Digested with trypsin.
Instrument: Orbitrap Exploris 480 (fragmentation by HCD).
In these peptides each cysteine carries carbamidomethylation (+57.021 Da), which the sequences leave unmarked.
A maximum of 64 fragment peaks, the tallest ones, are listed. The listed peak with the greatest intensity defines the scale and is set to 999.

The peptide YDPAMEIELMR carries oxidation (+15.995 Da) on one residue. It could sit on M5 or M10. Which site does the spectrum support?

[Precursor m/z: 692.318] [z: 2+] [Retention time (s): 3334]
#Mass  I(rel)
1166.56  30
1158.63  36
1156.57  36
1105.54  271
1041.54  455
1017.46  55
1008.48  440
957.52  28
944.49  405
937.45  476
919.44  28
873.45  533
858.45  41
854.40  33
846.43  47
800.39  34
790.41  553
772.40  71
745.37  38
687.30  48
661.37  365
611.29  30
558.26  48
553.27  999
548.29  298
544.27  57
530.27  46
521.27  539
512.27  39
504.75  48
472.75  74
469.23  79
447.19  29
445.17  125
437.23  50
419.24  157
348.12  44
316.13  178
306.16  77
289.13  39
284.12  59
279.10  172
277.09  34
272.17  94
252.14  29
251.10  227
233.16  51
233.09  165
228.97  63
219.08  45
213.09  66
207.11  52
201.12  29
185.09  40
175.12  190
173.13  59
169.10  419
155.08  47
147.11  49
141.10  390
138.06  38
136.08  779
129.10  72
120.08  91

Localized to M5: YDPAM[Oxidation]EIELMR. Localization to M5 is in line with y4 at 548.29, y5 at 661.37 and y6 at 790.41; localization to M10 is not.

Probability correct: 0.99
Interpreted peaks:
mz,ion
136.08,Y immonium
141.10,internal PA-28
169.10,internal PA
175.12,y1
185.09,internal DP-28
213.09,internal DP
219.08,internal AM[Oxidation]
251.10,a2
277.09,internal M[Oxidation]E
279.10,b2
284.12,internal DPA
289.13,y2-17
306.16,y2
316.13,internal PAM[Oxidation]
348.12,internal AM[Oxidation]E
419.24,y3
437.23,y7-64(2+)
445.17,internal PAM[Oxidation]E
447.19,b4
469.23,y7(2+)
472.75,y8-64(2+)
504.75,y8(2+)
521.27,y9-64(2+)
544.27,y9-18(2+)
548.29,y4
553.27,y9(2+)
558.26,internal PAM[Oxidation]EI
661.37,y5
687.30,internal PAM[Oxidation]EIE
772.40,y6-18
790.41,y6
873.45,y7-64
919.44,y7-18
937.45,y7
944.49,y8-64
1008.48,y8
1041.54,y9-64
1105.54,y9
1156.57,y10-64